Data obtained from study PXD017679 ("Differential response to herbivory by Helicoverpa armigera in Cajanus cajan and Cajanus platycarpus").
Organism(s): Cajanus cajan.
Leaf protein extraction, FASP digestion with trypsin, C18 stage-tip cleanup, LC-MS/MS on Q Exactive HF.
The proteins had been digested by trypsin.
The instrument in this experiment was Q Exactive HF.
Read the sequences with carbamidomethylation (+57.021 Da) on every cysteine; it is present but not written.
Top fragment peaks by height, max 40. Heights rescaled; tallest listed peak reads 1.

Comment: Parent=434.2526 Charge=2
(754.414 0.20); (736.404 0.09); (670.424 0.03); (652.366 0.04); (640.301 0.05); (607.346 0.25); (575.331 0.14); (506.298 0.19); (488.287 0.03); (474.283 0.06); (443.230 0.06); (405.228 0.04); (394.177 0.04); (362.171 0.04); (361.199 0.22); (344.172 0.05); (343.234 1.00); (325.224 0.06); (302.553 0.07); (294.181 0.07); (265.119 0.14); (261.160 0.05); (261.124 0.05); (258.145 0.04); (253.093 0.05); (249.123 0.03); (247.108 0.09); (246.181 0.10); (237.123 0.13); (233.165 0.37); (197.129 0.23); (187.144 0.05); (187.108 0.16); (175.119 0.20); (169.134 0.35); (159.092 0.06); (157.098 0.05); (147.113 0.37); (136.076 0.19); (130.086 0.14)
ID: LFTYPVK
Estimated probability: 99%
Modified residues: none | Molecular formula: C44H66N8O10 | Calculated monoisotopic mass: 866.4902 Da | Error: +0.5 ppm | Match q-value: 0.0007 | From protein: Rieske domain-containing protein (KK1_025397, A0A151SCU8) | Location: 160-166 | Residues whose order the peaks leave open: none
Ions assigned: y1 = 147.113, y2 = 246.181, y3 = 343.234, y4 = 506.298, y5 = 607.346, y6 = 754.414, b2 = 261.160, y1-NH3 = 130.086, y3-H2O = 325.224, y4-H2O = 488.287, y6-H2O = 736.404, a2 = 233.165, internal PV-CO = 169.134, internal PV = 197.129, internal TY-CO = 237.123, internal TY-H2O = 247.108, internal FT = 249.123, internal YP = 261.124, internal TY = 265.119, internal TYP = 362.171, Imm-Y = 136.076